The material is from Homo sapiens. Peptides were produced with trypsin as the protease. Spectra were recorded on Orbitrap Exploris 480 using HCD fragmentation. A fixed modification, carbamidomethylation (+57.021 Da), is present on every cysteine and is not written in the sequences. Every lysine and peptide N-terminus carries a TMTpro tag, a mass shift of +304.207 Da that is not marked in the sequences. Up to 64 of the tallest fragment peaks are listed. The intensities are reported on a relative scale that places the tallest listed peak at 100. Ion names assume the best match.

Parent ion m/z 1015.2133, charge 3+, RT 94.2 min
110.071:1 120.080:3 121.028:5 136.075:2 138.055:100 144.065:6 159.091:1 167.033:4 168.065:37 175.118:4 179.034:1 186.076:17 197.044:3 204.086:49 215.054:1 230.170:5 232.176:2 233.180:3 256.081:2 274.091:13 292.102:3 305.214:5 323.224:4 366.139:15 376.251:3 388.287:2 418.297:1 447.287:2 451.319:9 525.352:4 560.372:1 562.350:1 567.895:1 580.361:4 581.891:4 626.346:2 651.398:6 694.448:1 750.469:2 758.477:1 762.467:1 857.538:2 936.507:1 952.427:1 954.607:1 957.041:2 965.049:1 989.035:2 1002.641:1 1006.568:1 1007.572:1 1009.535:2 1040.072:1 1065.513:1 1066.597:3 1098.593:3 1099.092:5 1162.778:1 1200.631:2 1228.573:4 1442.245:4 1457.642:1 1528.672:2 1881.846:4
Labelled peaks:
175.118: y1 +R
952.427: y7
1065.513: y8 +L
1228.573: y9 +Y
1457.642: y11 +ND
1528.672: y12 +A
1881.846: y15 +PQQ
376.251: b1 +A
447.287: b2 +A
560.372: b3 +L
525.352: b5++ +GK
1162.778: b6 +L
581.891: b6++
694.448: b8++ +PQ
758.477: b9++ +Q
1009.535: precursor-NH3+++
120.080: F immonium
136.075: Y immonium
159.091: W immonium
305.214: tag ion
Best match: AALGKLPQQANDYLNSFNWER
Match confidence: 0.90
Explained intensity: 13% | Backbone bonds with an ion: 12 of 20 | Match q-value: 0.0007 | From protein: Apolipoprotein B-100 (APOB, P04114) | Residues: 2113-2133 | Observed mass: 3042.618 Da | Order taken from the database: G4-K5, P7-Q8, N11-D12, N15-E20